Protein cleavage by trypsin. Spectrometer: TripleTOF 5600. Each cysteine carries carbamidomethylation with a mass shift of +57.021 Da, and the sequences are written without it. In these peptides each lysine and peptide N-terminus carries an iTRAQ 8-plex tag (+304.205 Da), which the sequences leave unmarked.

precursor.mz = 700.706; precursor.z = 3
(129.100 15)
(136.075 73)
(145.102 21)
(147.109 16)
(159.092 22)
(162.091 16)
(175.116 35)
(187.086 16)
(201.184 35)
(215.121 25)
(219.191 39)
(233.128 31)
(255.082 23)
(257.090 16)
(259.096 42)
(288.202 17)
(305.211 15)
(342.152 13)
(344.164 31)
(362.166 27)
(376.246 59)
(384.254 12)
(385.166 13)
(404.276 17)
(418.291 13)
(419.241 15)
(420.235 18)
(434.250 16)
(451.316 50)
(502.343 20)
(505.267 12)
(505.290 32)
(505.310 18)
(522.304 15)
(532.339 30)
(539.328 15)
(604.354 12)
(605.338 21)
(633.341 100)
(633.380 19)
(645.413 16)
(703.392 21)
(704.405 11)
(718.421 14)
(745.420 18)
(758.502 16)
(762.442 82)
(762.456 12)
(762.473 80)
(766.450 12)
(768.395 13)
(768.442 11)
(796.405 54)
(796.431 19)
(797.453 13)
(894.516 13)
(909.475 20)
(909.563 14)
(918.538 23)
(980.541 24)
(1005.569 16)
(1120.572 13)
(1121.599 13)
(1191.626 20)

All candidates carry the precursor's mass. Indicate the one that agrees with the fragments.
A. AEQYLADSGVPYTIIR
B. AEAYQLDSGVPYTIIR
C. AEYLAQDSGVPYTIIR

Answer: A, AEQYLADSGVPYTIIR. Totals of matched b and y ions: 12 for A, 9 for B and 9 for C.

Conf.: confident
Fragment annotation: y1 (175.116), y2 (288.202), y4 (502.343), y6 (762.456), y8 (918.538), y9 (1005.569), y11 (1191.626), b1 (376.246), b2 (505.290), b3 (633.341), b4 (796.405), b6 (980.541), y3-NH3 (384.254), y6-NH3 (745.420), immonium Y (136.075), whole tag (305.211)